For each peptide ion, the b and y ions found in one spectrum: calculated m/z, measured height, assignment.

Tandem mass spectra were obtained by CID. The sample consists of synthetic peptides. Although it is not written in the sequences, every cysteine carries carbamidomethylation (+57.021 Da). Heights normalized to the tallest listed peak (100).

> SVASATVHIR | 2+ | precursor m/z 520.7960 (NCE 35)
[
427.746; 100 <y8++>
854.484; 68 <y8>
625.378; 50 <y5>
783.447; 41 <y7>
425.262; 38 <y3>
175.119; 36 <y1>
696.415; 31 <y6>
392.227; 29 <y7++>
288.203; 22 <y2>
477.280; 20 <y9++>
187.108; 20 <b2>
753.389; 19 <b8>
345.177; 17 <b4>
258.145; 16 <b3>
866.473; 16 <b9>
416.214; 10 <b5>
616.330; 8 <b7>
433.740; 7 <b9++>
377.198; 6 <b8++>
313.193; 6 <y5++>
348.711; 5 <y6++>
524.330; 4 <y4>
517.262; 1 <b6>
]

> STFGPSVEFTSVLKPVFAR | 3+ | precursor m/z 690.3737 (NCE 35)
[
697.396; 100 <y12++>
393.177; 36 <b4>
393.224; 36 <y3>
790.446; 30 <y14++>
589.346; 29 <y5>
676.330; 27 <b7>
830.525; 18 <y7>
577.262; 16 <b6>
717.441; 11 <y6>
508.816; 8 <y9++>
952.441; 7 <b9>
805.373; 6 <b8>
929.593; 6 <y8>
336.155; 4 <b3>
1016.625; 3 <y9>
490.230; 3 <b5>
740.888; 3 <b14++>
492.293; 2 <y4>
789.414; 2 <b15++>
246.156; 2 <y2>
295.176; 2 <y5++>
465.300; 2 <y8++>
991.541; 2 <y18++>
1352.673; 1 <b13>
912.483; 1 <b17++>
1140.521; 1 <b11>
1117.673; 1 <y10>
359.224; 1 <y6++>
948.001; 1 <b18++>
1264.741; 1 <y11>
]

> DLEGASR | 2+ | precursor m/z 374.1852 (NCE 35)
[
519.252; 100 <y5>
229.118; 52 <b2>
390.210; 44 <y4>
358.161; 21 <b3>
260.130; 8 <y5++>
262.151; 5 <y2>
333.188; 4 <y3>
486.219; 4 <b5>
175.119; 3 <y1>
415.182; 2 <b4>
316.672; 2 <y6++>
573.251; 2 <b6>
632.336; 1 <y6>
]

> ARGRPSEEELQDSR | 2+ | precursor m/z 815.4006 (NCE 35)
[
1368.650; 100 <b12>
262.151; 63 <y2>
684.829; 58 <b12++>
728.345; 45 <b13++>
754.395; 33 <b7>
876.406; 26 <y7>
747.363; 26 <y6>
618.321; 24 <y5>
1189.533; 24 <y10>
883.438; 24 <b8>
701.831; 21 <y12++>
441.268; 16 <b4>
1012.481; 15 <b9>
779.882; 7 <y13++>
1253.623; 7 <b11>
1402.656; 6 <y12>
1455.682; 6 <b13>
673.321; 6 <y11++>
625.353; 4 <b6>
442.223; 4 <b8++>
627.315; 4 <b11++>
377.178; 3 <y3>
377.701; 3 <b7++>
1005.448; 3 <y8>
595.270; 3 <y10++>
1125.565; 2 <b10>
505.237; 2 <y4>
1092.480; 2 <y9>
1345.634; 1 <y11>
506.744; 1 <b9++>
538.321; 1 <b5>
285.167; 1 <b3>
228.146; 1 <b2>
503.228; 1 <y8++>
438.707; 1 <y7++>
563.286; 1 <b10++>
546.744; 1 <y9++>
]

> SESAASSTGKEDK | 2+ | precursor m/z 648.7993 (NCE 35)
[
540.762; 100 <y11++>
851.411; 76 <y8>
922.448; 51 <y9>
1035.459; 32 <b11>
764.378; 30 <y7>
1150.486; 22 <b12>
1080.517; 21 <y11>
497.246; 19 <y10++>
262.140; 19 <y2>
576.299; 17 <y5>
677.346; 15 <y6>
993.485; 13 <y10>
605.283; 13 <y12++>
461.727; 9 <y9++>
217.082; 8 <b2>
304.114; 7 <b3>
519.277; 6 <y4>
339.177; 6 <y6++>
533.220; 6 <b6>
446.188; 6 <b5>
426.209; 6 <y8++>
906.416; 5 <b10>
391.182; 5 <y3>
620.252; 4 <b7>
778.321; 3 <b9>
375.151; 3 <b4>
721.300; 2 <b8>
518.233; 2 <b11++>
1209.559; 1 <y12>
]

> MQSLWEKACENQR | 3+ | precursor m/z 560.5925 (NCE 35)
[
710.836; 100 <y11++>
610.777; 19 <y9++>
667.320; 15 <y10++>
774.865; 14 <y12++>
775.344; 14 <b6>
260.106; 10 <b2>
517.738; 7 <y8++>
546.263; 3 <y4>
453.217; 3 <y7++>
487.742; 3 <b8++>
347.138; 2 <b3>
777.331; 2 <y6>
706.294; 2 <y5>
417.220; 2 <y3>
460.222; 1 <b4>
974.476; 1 <b8>
353.650; 1 <y5++>
646.302; 1 <b5>
389.169; 1 <y6++>
753.329; 1 <b12++>
175.119; 1 <y1>
905.426; 1 <y7>
632.278; 1 <b10++>
689.300; 1 <b11++>
452.223; 1 <b7++>
303.178; 1 <y2>
903.439; 1 <b7>
209.114; 1 <y3++>
567.757; 1 <b9++>
1034.468; 1 <y8>
1134.507; 1 <b9>
1263.550; 1 <b10>
1220.548; 1 <y9>
]

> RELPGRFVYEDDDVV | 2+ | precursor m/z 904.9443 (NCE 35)
[
796.871; 100 <b13++>
681.844; 57 <b11++>
739.357; 39 <b12++>
624.330; 11 <b10++>
846.405; 7 <b14++>
856.479; 2 <b7>
1410.654; 2 <y12>
709.410; 2 <b6>
1523.738; 2 <y13>
399.235; 2 <b3>
559.809; 2 <b9++>
478.277; 1 <b8++>
691.278; 1 <y6>
286.151; 1 <b2>
955.547; 1 <b8>
553.309; 1 <b5>
1652.780; 1 <y14>
854.341; 1 <y7>
762.372; 1 <y13++>
1313.601; 1 <y11>
428.743; 1 <b7++>
1256.579; 1 <y10>
562.235; 1 <y5>
496.288; 1 <b4>
1118.611; 1 <b9>
657.304; 1 <y11++>
447.209; 1 <y4>
1362.680; 1 <b11>
1100.478; 1 <y9>
953.410; 1 <y8>
1247.653; 1 <b10>
332.182; 1 <y3>
]

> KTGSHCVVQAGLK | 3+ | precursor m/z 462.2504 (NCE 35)
[
628.824; 100 <y12++>
615.382; 25 <y6>
437.744; 14 <y8++>
619.819; 13 <b12++>
714.451; 11 <y7>
578.301; 10 <y11++>
385.684; 10 <b7++>
516.314; 8 <y5>
511.262; 7 <b5>
336.150; 5 <b6++>
435.219; 5 <b8++>
874.482; 4 <y8>
506.274; 4 <y9++>
499.248; 3 <b9++>
388.255; 3 <y4>
256.135; 2 <b5++>
563.277; 2 <b11++>
260.197; 2 <y2>
317.218; 2 <y3>
308.195; 1 <y6++>
549.790; 1 <y10++>
147.113; 1 <y1>
534.766; 1 <b10++>
357.729; 1 <y7++>
671.293; 1 <b6>
770.361; 1 <b7>
869.430; 1 <b8>
230.150; 1 <b2>
374.203; 1 <b4>
258.661; 1 <y5++>
997.488; 1 <b9>
1011.540; 1 <y9>
1125.547; 1 <b11>
287.171; 1 <b3>
194.631; 1 <y4++>
1098.572; 1 <y10>
159.113; 1 <y3++>
144.089; 1 <b3++>
1155.594; 1 <y11>
]